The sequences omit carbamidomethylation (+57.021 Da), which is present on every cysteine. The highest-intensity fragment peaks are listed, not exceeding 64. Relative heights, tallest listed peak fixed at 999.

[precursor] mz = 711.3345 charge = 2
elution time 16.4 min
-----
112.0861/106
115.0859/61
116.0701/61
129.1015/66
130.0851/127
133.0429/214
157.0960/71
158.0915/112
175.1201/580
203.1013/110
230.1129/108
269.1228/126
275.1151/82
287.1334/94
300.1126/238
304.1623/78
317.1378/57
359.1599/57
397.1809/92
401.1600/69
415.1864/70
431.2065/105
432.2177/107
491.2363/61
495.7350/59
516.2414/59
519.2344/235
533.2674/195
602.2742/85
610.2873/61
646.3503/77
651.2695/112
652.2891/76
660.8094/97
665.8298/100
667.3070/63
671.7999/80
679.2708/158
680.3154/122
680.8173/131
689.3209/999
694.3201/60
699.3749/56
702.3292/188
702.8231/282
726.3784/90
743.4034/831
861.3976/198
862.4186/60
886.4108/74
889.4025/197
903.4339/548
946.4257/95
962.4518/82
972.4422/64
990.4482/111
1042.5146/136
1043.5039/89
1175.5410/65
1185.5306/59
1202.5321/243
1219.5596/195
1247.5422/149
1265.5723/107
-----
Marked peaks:
y1 175.1201
y2 304.1623
y3 432.2177
y4 533.2674
y5 646.3503
y6 743.4034
y7 903.4339
y9 1219.5596
y9++ 610.2873
y10++ 660.8094
b2 203.1013
b4 519.2344
b5 679.2708
b7 889.4025
b8 990.4482
b8++ 495.7350
b10 1247.5422
y1-NH3 158.0915
y2-NH3 287.1334
y3-NH3 415.1864
y4-NH3 516.2414
y6-NH3 726.3784
y7-NH3 886.4108
y8-NH3 1042.5146
y9-NH3 1202.5321
y10-NH3++ 652.2891
b8-H2O 972.4422
a4 491.2363
a5 651.2695
a8 962.4518
prec-H2O++ 702.3292
prec-NH3++ 702.8231
int(TQ) 230.1129
int(CR) 317.1378
immonium R-NH3 112.0861
immonium C(cam) 133.0429
Call: TTCRCPLTQER
Probability correct: 99%
Calculated monoisotopic mass: 1420.6551 Da | Mass error: -0.5 ppm | Share of listed intensity explained: 63% | Measured neutral mass: 1420.654 Da

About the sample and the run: Tandem mass spectra were obtained by HCD. Source: synthetic peptides.